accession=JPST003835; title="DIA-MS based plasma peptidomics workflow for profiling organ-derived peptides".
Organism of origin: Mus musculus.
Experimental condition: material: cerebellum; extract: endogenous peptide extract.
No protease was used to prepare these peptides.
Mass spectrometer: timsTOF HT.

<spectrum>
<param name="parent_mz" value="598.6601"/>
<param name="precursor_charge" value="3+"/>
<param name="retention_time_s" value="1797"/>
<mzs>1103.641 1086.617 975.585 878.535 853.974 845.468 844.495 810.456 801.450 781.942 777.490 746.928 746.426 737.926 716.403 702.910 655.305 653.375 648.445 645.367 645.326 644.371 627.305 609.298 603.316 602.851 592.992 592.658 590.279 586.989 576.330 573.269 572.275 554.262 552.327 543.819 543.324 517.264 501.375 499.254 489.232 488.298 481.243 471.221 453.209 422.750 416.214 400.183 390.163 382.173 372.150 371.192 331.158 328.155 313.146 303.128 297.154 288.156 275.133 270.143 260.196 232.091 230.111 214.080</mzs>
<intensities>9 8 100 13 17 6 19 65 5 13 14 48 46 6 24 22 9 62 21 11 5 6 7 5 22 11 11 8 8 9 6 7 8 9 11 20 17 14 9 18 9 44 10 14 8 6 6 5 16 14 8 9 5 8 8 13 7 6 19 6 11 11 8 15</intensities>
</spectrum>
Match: SSGASVTTQPTEFKIKL - almost certain
Theoretical neutral mass: 1792.9571 Da | Precursor mass error: +0.8 ppm | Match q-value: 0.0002 | Species: Mus musculus
Peak annotations: 214.080 b3-18, 232.091 b3, 260.196 y2, 270.143 SVT-18 internal, 275.133 a4, 288.156 SVT internal, 303.128 b4, 372.150 b5-18, 390.163 b5, 471.221 b6-18, 488.298 y8^2+, 489.232 b6, 501.375 y4, 543.324 y9-18^2+, 543.819 y9-17^2+, 552.327 y9^2+, 572.275 b7-18, 590.279 b7, 592.658 parent-18^3+, 592.992 parent-17^3+, 602.851 y10^2+, 603.316 PTEFK internal, 644.371 y11-18^2+, 648.445 y5, 653.375 y11^2+, 702.910 y12^2+, 716.403 PTEFKI internal, 746.426 y13^2+, 746.928 y13^2+ isotope, 777.490 y6, 781.942 y14^2+, 801.450 y15-18^2+, 810.456 y15^2+, 845.468 y16-17^2+, 853.974 y16^2+, 878.535 y7, 975.585 y8, 1086.617 y9-17, 1103.641 y9